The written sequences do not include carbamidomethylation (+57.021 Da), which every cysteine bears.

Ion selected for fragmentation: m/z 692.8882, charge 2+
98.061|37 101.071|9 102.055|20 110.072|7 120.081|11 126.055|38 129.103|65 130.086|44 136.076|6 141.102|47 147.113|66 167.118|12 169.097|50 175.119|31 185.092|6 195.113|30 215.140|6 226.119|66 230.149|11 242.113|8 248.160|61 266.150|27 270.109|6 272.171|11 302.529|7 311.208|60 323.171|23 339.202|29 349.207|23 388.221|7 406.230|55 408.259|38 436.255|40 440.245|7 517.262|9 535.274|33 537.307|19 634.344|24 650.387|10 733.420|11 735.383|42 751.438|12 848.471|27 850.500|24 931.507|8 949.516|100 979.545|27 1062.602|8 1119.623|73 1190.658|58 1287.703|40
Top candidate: PPAGITLTVEGTTK
ID confidence: 99%
Formula: C61H105N15O21
Theoretical neutral mass: 1383.7609 Da
Error: +0.7 ppm
Backbone bonds with an ion: 13 of 13
Protein match: Large ribosomal subunit protein uL6 (rplF, A0AAD3X3L4)
Position in protein: 117-130
Measured neutral mass: 1383.762 Da
Peptide ends: one end was not made by the enzyme
Residues the ladder does not order: none
Explained peaks:
- E immonium, 102.055
- y1-H2O, 129.103
- y1-NH3, 130.086
- int. PA-CO, 141.102
- y1, 147.113
- a2, 167.118
- int. PA, 169.097
- b2, 195.113
- int. IT, 215.140
- int. PAG, 226.119
- y2-H2O, 230.149
- y2, 248.160
- b3, 266.150
- b4, 323.171
- int. PAGI, 339.202
- y3, 349.207
- y4-H2O, 388.221
- y4, 406.230
- a5, 408.259
- b5, 436.255
- y5-H2O, 517.262
- y5, 535.274
- b6, 537.307
- y6, 634.344
- b7, 650.387
- b8-H2O, 733.420
- y7, 735.383
- b8, 751.438
- y8, 848.471
- b9, 850.500
- y9-H2O, 931.507
- y9, 949.516
- b10, 979.545
- y10, 1062.602
- y11, 1119.623
- y12, 1190.658
- y13, 1287.703

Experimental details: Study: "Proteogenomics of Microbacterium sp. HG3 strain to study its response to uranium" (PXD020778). This one is from Microbacterium sp. Conditions of this sample: strain: HG3. The digestion used trypsin. Data acquired on Q Exactive HF.